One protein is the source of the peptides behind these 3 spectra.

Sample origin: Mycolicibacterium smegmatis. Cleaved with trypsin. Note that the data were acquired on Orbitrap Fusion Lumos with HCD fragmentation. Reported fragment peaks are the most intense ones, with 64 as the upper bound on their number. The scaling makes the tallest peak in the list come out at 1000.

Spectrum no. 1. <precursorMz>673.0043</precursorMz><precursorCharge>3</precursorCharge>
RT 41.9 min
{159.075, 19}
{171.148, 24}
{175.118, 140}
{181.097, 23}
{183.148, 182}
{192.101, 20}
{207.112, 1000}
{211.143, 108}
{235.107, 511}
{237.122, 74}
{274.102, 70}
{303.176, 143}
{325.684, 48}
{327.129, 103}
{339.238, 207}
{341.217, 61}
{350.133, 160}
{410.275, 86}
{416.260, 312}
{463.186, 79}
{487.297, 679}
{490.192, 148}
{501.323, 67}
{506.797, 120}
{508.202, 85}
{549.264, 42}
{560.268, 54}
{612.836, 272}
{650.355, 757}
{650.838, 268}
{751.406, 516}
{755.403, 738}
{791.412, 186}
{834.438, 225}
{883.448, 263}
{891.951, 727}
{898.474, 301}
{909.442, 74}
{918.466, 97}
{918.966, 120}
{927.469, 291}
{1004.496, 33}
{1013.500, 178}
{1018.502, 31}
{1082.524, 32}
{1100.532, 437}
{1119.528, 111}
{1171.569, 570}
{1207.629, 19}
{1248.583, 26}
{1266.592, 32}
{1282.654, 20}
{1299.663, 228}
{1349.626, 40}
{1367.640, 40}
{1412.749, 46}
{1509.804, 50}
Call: YADGTPIKASDFTYAIQR (99%)
Fragment ions:
{159.075, 19} (GT internal)
{171.148, 24} (none)
{175.118, 140} (y1)
{181.097, 23} (none)
{183.148, 182} (PI-CO internal)
{192.101, 20} (none)
{207.112, 1000} (a2)
{211.143, 108} (PI internal)
{235.107, 511} (b2)
{237.122, 74} (none)
{274.102, 70} (DGT internal)
{303.176, 143} (y2)
{325.684, 48} (y5++)
{327.129, 103} (none)
{339.238, 207} (PIK internal)
{341.217, 61} (none)
{350.133, 160} (b3)
{410.275, 86} (PIKA internal)
{416.260, 312} (y3)
{463.186, 79} (none)
{487.297, 679} (y4)
{490.192, 148} (b5-H2O)
{501.323, 67} (none)
{506.797, 120} (none)
{508.202, 85} (b5)
{549.264, 42} (none)
{560.268, 54} (b11++)
{612.836, 272} (none)
{650.355, 757} (y5)
{650.838, 268} (none)
{751.406, 516} (y6)
{755.403, 738} (y13++)
{791.412, 186} (none)
{834.438, 225} (y15++)
{883.448, 263} (none)
{891.951, 727} (y16++)
{898.474, 301} (y7)
{909.442, 74} (none)
{918.466, 97} (y17-H2O++)
{918.966, 120} (y17-H2O++ isotope)
{927.469, 291} (y17++)
{1004.496, 33} (b10)
{1013.500, 178} (y8)
{1018.502, 31} (none)
{1082.524, 32} (y9-H2O)
{1100.532, 437} (y9)
{1119.528, 111} (b11)
{1171.569, 570} (y10)
{1207.629, 19} (none)
{1248.583, 26} (b12-H2O)
{1266.592, 32} (b12)
{1282.654, 20} (none)
{1299.663, 228} (y11)
{1349.626, 40} (b13-H2O)
{1367.640, 40} (b13)
{1412.749, 46} (y12)
{1509.804, 50} (y13)

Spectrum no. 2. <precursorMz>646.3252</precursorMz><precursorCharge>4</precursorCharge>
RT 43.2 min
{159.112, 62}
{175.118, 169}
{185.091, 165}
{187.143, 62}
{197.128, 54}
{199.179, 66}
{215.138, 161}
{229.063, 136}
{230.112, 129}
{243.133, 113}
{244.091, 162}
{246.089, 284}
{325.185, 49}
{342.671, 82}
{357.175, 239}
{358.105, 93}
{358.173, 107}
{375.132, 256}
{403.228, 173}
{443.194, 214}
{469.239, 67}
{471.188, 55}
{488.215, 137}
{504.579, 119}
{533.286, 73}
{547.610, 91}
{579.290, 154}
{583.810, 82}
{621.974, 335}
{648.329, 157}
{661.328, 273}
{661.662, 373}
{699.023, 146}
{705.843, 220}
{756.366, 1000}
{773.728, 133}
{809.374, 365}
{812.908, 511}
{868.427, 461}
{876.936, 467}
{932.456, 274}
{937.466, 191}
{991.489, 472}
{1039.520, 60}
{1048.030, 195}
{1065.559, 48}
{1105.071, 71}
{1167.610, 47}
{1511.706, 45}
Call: MNELLTQQLTDETKKGYADLDR (99%)
Fragment ions:
{159.112, 62} (none)
{175.118, 169} (y1)
{185.091, 165} (none)
{187.143, 62} (LT-CO internal)
{197.128, 54} (LT-H2O internal)
{199.179, 66} (none)
{215.138, 161} (LT internal)
{229.063, 136} (b2-NH3)
{230.112, 129} (TQ internal)
{243.133, 113} (EL internal)
{244.091, 162} (NE internal)
{246.089, 284} (b2)
{325.185, 49} (none)
{342.671, 82} (none)
{357.175, 239} (NEL internal)
{358.105, 93} (b3-NH3)
{358.173, 107} (none)
{375.132, 256} (b3)
{403.228, 173} (y3)
{443.194, 214} (none)
{469.239, 67} (y8++)
{471.188, 55} (b4-NH3)
{488.215, 137} (b4)
{504.579, 119} (y13+++)
{533.286, 73} (y9++)
{547.610, 91} (none)
{579.290, 154} (none)
{583.810, 82} (y10++)
{621.974, 335} (none)
{648.329, 157} (y11++)
{661.328, 273} (y17+++)
{661.662, 373} (y17+++ isotope)
{699.023, 146} (y18+++)
{705.843, 220} (y12++)
{756.366, 1000} (y13++)
{773.728, 133} (none)
{809.374, 365} (y7)
{812.908, 511} (y14++)
{868.427, 461} (y15-NH3++)
{876.936, 467} (y15++)
{932.456, 274} (y16-NH3++)
{937.466, 191} (y8)
{991.489, 472} (y17++)
{1039.520, 60} (y18-NH3++)
{1048.030, 195} (y18++)
{1065.559, 48} (y9)
{1105.071, 71} (none)
{1167.610, 47} (none)
{1511.706, 45} (none)

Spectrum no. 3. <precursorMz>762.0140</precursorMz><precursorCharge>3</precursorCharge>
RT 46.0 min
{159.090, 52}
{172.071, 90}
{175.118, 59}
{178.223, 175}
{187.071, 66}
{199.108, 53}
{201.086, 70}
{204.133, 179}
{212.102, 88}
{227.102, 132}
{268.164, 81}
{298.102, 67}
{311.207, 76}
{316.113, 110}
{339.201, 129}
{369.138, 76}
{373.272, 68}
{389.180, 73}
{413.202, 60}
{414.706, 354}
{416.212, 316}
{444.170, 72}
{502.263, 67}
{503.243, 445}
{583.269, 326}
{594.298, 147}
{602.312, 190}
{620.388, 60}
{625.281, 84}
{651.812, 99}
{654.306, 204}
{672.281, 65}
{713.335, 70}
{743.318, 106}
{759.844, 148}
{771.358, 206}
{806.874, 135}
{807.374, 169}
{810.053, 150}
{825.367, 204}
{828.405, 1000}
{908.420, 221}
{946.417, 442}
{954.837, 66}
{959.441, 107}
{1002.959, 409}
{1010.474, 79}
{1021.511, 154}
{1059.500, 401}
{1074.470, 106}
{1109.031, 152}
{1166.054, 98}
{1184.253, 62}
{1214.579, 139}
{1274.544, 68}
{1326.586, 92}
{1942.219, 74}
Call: GEEGAEVAPGLAEDMPEVSPDGK (99%)
Fragment ions:
{159.090, 52} (none)
{172.071, 90} (none)
{175.118, 59} (none)
{178.223, 175} (none)
{187.071, 66} (b2)
{199.108, 53} (PE-CO internal)
{201.086, 70} (AE internal)
{204.133, 179} (y2)
{212.102, 88} (none)
{227.102, 132} (PE internal)
{268.164, 81} (VAP internal)
{298.102, 67} (b3-H2O)
{311.207, 76} (none)
{316.113, 110} (b3)
{339.201, 129} (APGL internal)
{369.138, 76} (none)
{373.272, 68} (none)
{389.180, 73} (none)
{413.202, 60} (PEVS internal)
{414.706, 354} (y8++)
{416.212, 316} (y4)
{444.170, 72} (b5)
{502.263, 67} (none)
{503.243, 445} (y5)
{583.269, 326} (PGLAED internal)
{594.298, 147} (none)
{602.312, 190} (y6)
{620.388, 60} (none)
{625.281, 84} (PEVSPD internal)
{651.812, 99} (none)
{654.306, 204} (none)
{672.281, 65} (b7)
{713.335, 70} (none)
{743.318, 106} (b8)
{759.844, 148} (none)
{771.358, 206} (y15++)
{806.874, 135} (y16++)
{807.374, 169} (y16++ isotope)
{810.053, 150} (none)
{825.367, 204} (none)
{828.405, 1000} (y8)
{908.420, 221} (none)
{946.417, 442} (none)
{954.837, 66} (none)
{959.441, 107} (y9)
{1002.959, 409} (none)
{1010.474, 79} (b11)
{1021.511, 154} (none)
{1059.500, 401} (none)
{1074.470, 106} (y10)
{1109.031, 152} (none)
{1166.054, 98} (none)
{1184.253, 62} (none)
{1214.579, 139} (none)
{1274.544, 68} (y12)
{1326.586, 92} (none)
{1942.219, 74} (none)

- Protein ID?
  Extracellular solute-binding protein, family protein 5, putative (MSMEG_0643, A0QQ65).

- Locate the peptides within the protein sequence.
  GEEGAEVAPGLAEDMPEVSPDGK (83-105), YADGTPIKASDFTYAIQR (117-134), MNELLTQQLTDETKKGYADLDR (485-506).

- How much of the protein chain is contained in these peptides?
  63 of 551 residues (11%).